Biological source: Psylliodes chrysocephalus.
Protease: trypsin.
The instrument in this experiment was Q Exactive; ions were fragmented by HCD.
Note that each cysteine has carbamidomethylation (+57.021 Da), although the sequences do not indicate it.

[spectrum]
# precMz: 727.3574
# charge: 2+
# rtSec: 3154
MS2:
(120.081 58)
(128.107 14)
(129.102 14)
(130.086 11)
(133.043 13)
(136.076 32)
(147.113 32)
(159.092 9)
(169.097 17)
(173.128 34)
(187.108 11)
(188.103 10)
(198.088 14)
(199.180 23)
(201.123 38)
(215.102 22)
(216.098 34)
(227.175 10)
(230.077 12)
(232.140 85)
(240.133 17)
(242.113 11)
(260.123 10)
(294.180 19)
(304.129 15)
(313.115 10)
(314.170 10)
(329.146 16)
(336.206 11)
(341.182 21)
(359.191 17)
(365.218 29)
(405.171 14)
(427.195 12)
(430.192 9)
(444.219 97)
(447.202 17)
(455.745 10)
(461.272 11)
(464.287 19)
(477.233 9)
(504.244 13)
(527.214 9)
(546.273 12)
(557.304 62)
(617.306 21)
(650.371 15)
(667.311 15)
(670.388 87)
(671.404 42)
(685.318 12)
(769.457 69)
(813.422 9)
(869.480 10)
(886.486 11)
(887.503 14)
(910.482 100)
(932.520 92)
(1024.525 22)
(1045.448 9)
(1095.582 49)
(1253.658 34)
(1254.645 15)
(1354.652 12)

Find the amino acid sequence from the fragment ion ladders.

Precursor (2+) at m/z 727.3574: neutral mass 1452.700 Da.

For the y series, read from the C-terminus and start from water plus a proton (19.018):
y1 147.113: +128.095 = K
y2 294.180: +147.067 = F
y3 365.218: +71.038 = A
y4 464.287: +99.069 = V
y5 650.371: +186.084 = W
y6 813.422: +163.051 = Y
y7 910.482: +97.060 = P
y8 1024.525: +114.043 = N
y 1354.652: +330.127 = a gap (residues unknown)
Interval from the last y ion to the full peptide (MH+): 99.06 = V

The b series goes from the N-terminus, and its starting value is a proton (1.007):
b2 215.102: +214.095 = a gap that could be D + V
b3 329.146: +114.044 = N
b4 430.192: +101.046 = T

Joining the ladders at b 215.102 and y 1354.652: 115.04 = D

VDNTNPYWVAFK, calculated mass 1452.704 Da, is the peptide that was matched.

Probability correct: 0.99
Annotated peaks:
120.08 immonium F
129.10 y1-H2O+
130.09 y1-NH3+
136.08 immonium Y
147.11 y1+
159.09 immonium W
187.11 a2+
215.10 b2+
294.18 y2+
329.15 b3+
365.22 y3+
427.20 internal NTNP
430.19 b4+
447.20 internal PYW
455.75 y7++
464.29 y4+
504.24 y8-NH3++
527.21 b5-NH3+
546.27 internal PYWV
617.31 internal PYWVA
650.37 y5+
813.42 y6+
910.48 y7+
1024.53 y8+
1354.65 y11+